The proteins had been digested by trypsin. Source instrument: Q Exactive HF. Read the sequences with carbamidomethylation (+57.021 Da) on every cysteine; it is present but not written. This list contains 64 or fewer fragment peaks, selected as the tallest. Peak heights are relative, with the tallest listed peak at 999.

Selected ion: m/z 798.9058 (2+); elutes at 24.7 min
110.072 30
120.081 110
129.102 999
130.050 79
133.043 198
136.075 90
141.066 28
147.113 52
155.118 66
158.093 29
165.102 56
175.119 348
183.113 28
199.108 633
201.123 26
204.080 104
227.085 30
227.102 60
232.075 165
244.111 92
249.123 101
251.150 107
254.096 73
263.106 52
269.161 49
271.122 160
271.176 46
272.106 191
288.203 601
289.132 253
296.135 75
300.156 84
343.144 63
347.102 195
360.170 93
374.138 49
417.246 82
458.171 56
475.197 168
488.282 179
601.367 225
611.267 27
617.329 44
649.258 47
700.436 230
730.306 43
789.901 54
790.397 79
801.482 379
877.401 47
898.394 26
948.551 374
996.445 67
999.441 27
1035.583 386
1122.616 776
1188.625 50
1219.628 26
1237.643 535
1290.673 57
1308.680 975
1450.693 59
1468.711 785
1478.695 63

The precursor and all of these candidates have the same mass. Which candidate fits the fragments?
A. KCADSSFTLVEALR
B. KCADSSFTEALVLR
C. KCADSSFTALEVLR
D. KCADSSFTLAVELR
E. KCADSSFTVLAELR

E, sequence KCADSSFTVLAELR. Matched b and y fragment ions: 15 for A, 14 for B, 14 for C, 15 for D and 18 for E.

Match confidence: firm
What each peak is: [(175.119, "y1 +R"), (288.203, "y2 +L"), (417.246, "y3 +E"), (488.282, "y4 +A"), (601.367, "y5 +L"), (700.436, "y6 +V"), (801.482, "y7 +T"), (948.551, "y8 +F"), (1035.583, "y9 +S"), (1122.616, "y10 +S"), (1237.643, "y11 +D"), (1308.680, "y12 +A"), (1468.711, "y13 +C"), (289.132, "b2 +KC"), (360.170, "b3 +A"), (475.197, "b4 +D"), (649.258, "b6 +SS"), (996.445, "b9 +FTV"), (158.093, "y1-NH3"), (271.176, "y2-NH3"), (1219.628, "y11-H2O"), (1290.673, "y12-H2O"), (1450.693, "y13-H2O"), (271.122, "b2-H2O"), (272.106, "b2-NH3"), (343.144, "b3-NH3"), (458.171, "b4-NH3"), (789.901, "precursor-H2O 2+"), (790.397, "precursor-NH3 2+"), (183.113, "internal TV-H2O"), (201.123, "internal TV"), (204.080, "internal CA-CO"), (232.075, "internal CA"), (249.123, "internal FT"), (347.102, "internal CAD"), (120.081, "F immonium"), (133.043, "C(cam) immonium")]